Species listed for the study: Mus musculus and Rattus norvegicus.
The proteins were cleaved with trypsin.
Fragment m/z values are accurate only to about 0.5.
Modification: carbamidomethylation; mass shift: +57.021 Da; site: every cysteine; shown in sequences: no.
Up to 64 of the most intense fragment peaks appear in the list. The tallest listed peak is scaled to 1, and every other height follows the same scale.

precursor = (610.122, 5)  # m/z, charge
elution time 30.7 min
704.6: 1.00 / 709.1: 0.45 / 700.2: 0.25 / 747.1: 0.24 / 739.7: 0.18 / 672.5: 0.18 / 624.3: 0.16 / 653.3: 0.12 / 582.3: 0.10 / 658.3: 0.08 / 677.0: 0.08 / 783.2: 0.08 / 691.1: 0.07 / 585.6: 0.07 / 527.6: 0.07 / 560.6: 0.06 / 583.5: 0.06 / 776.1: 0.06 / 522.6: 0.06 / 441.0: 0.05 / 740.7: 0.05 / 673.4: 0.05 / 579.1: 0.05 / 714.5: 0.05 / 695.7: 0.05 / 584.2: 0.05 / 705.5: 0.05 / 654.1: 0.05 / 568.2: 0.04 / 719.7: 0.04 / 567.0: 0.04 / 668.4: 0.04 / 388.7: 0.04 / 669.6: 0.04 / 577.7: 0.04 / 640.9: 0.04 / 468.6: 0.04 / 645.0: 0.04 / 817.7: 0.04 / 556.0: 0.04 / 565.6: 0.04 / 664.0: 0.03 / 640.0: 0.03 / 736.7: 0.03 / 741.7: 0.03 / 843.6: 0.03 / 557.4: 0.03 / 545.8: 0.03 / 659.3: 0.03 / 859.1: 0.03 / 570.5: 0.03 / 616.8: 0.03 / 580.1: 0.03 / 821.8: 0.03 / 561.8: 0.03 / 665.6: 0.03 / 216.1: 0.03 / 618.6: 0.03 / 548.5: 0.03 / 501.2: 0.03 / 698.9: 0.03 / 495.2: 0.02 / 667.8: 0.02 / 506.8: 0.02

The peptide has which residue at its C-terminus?
The residue is arginine (R).

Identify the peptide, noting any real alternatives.
SQQQLHSPALSPAHSPAKQPLGKPEQER, near certain

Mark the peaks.
- y5, 658.3
- y13^2+, 739.7
- y17^3+, 624.3
- y18^3+, 653.3
- y21^3+, 747.1
- b2, 216.1
- y5 iso1, 659.3

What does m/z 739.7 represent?
Peak at m/z 739.7, assigned y13^2+: the last 13 residues (PAKQPLGKPEQER), charge 2+.